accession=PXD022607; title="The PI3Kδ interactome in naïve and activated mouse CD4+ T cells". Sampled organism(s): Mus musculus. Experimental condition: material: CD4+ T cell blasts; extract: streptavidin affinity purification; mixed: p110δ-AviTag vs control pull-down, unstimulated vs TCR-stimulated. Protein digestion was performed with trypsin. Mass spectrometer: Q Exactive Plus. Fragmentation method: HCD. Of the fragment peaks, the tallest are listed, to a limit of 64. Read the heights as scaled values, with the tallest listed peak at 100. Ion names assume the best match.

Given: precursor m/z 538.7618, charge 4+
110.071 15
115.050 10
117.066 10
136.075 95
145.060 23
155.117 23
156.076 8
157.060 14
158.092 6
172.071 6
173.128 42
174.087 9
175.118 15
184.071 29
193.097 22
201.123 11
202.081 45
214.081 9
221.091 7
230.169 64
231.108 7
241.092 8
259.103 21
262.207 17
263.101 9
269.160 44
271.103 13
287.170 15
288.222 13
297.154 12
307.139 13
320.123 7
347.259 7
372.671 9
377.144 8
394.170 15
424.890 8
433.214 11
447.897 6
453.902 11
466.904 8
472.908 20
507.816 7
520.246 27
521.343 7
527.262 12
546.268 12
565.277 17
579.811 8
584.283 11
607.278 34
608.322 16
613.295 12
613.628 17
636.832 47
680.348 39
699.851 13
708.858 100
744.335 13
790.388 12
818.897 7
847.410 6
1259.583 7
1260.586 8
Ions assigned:
mz,ion
175.118,y1
433.214,y5
520.246,y6
607.278,y7
744.335,y8
372.671,y8 2+
579.811,y10 2+
608.322,y11 2+
636.832,y12 2+
424.890,y12 3+
680.348,y13 2+
453.902,y13 3+
708.858,y14 2+
472.908,y14 3+
790.388,y15 2+
527.262,y15 3+
818.897,y16 2+
546.268,y16 3+
847.410,y17 2+
565.277,y17 3+
584.283,y18 3+
613.295,y19 3+
115.050,b2
202.081,b3
158.092,y1-NH3
699.851,y14-H2O 2+
184.071,b3-H2O
297.154,b4-H2O
174.087,a3
117.066,GS-CO internal
145.060,GS internal
172.071,GGG internal
173.128,SI-CO internal
193.097,GY-CO internal
201.123,SI internal
221.091,GY internal
259.103,SGGG internal
110.071,imm(H)
136.075,imm(Y)
230.169,cleaved tag
613.628,y19 3+ iso1
Assignment: GGSISGGGYGSGGGK(tmt)HSSGGGSR
Estimated probability: 99%
Formula: C83[13C]4H139N30[15N]O33
Bond coverage: 17 of 22
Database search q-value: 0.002
Taxon: Homo sapiens
Precursor neutral mass: 2151.018 Da
Order taken from the database: G14-K15, G19-S22